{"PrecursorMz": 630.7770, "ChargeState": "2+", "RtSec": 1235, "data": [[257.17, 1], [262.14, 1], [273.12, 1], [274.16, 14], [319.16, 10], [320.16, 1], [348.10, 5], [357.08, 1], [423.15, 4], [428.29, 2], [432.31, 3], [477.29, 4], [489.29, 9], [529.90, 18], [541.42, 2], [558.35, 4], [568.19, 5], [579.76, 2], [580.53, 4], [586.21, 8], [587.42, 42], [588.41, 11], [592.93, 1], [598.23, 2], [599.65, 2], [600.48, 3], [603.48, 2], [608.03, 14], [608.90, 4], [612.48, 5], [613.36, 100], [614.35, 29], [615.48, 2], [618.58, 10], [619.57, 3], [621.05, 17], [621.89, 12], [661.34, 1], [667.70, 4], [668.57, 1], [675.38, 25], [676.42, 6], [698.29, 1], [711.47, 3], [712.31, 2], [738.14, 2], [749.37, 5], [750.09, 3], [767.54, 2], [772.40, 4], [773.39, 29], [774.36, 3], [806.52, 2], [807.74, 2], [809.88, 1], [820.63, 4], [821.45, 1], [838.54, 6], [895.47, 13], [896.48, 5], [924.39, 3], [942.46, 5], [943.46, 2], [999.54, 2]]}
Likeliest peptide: DSYGYGEGIGSR
Posterior probability: 0.99
Competing matches: n/a
Mods: none
Elemental formula: C53H77N15O21
Monoisotopic mass: 1259.5418 Da
Error: -1.9 ppm
From protein: Flagellar attachment zone protein 1 conserved domain-containing protein (TB927.1.4310, Q4GYE7)
Measured neutral mass: 1259.539 Da
Residues whose order the peaks leave open: D1-S2, G6-E7, S11-R12
Marked peaks:
262.14 y2
319.16 y3
348.10 b3-H2O
423.15 b4
432.31 y4
489.29 y5
529.90 y10++
558.35 a5
568.19 b5-H2O
586.21 b5
675.38 y7
676.42 y7 iso1
772.40 b7
838.54 y8
895.47 y9
896.48 y9 iso1
924.39 b9-H2O
942.46 b9
943.46 b9 iso1
999.54 b10

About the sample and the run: The sample was taken from Trypanosoma brucei brucei TREU927. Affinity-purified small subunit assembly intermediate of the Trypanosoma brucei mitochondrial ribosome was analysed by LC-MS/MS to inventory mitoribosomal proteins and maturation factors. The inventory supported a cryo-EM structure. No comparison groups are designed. The peptides result from digestion with trypsin. Spectra were acquired on LTQ Orbitrap Elite. Fragments were measured at unit resolution, so match them within 0.5 m/z.